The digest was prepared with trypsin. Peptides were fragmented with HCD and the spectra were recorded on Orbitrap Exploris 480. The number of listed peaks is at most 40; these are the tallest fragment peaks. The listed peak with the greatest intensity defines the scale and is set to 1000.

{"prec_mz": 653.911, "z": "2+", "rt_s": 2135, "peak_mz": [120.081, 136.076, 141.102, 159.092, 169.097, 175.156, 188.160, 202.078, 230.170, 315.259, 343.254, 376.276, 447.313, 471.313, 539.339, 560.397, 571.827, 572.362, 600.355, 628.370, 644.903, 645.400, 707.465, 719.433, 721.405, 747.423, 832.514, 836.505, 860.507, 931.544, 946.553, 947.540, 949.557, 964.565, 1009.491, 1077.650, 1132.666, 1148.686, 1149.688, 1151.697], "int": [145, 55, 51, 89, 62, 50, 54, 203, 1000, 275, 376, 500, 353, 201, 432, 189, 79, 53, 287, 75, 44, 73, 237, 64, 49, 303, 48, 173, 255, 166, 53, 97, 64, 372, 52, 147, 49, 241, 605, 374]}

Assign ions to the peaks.
376.276 (y1); 447.313 (y2); 560.397 (y3); 707.465 (y4); 836.505 (y5); 964.565 (y6); 343.254 (b1); 471.313 (b2); 600.355 (b3); 747.423 (b4); 860.507 (b5); 931.544 (b6); 946.553 (y6-H2O); 947.540 (y6-NH3); 315.259 (a1); 572.362 (a3); 719.433 (a4); 832.514 (a5); 644.903 (parent-H2O(2+)); 645.400 (parent-NH3(2+)); 120.081 (imm F); 230.170 (intact tag)

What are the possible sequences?
(+229.16)-IQEFIAK(+229.16)
Estimated probability: 99%

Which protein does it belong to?
Glutamate dehydrogenase (EG352_15625, A0A1Z3W798, Chryseobacterium indologenes), residues 10 to 16; it is shared, with other genes numbering 3.

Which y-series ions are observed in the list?
y1, y2, y3, y4, y5 and y6.

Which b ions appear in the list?
b1, b2, b3, b4, b5 and b6.